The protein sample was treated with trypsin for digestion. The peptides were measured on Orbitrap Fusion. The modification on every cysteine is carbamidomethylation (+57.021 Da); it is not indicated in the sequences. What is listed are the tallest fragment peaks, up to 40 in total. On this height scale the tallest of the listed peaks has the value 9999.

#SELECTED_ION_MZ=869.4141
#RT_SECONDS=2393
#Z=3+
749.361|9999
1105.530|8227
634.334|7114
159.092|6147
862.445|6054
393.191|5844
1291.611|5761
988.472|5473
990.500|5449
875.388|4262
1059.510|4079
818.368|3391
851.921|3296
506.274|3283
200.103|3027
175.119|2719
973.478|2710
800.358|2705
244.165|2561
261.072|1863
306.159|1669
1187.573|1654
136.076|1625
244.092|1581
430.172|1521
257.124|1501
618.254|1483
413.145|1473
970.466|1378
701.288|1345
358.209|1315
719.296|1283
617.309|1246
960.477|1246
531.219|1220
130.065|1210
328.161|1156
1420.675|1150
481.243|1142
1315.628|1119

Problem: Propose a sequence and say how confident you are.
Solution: YTEHSTVGLAQQWDQLDQLSMR
How sure: 99%
Not ruled out: none

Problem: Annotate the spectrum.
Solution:
749.361 → y6
1105.530 → y9
634.334 → y5
159.092 → imm(W)
862.445 → y7
393.191 → y3
1291.611 → y10
988.472 → b9
990.500 → y8
875.388 → b8
1059.510 → b10
818.368 → b7
506.274 → y4
200.103 → internal AQ
175.119 → y1
973.478 → y8-NH3
800.358 → b7-H2O
306.159 → y2
1187.573 → b11
136.076 → imm(Y)
244.092 → internal DQ
430.172 → internal QWD
257.124 → internal QQ
618.254 → b5
970.466 → b9-H2O
701.288 → b6-H2O
719.296 → b6
617.309 → y5-NH3
960.477 → a9
531.219 → b4
328.161 → internal AQQ
1315.628 → b12

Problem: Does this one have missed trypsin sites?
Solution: No missed cleavages.

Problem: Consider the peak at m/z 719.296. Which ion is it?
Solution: At m/z 719.296: b6, corresponding to the first 6 residues (YTEHST), charge 1+.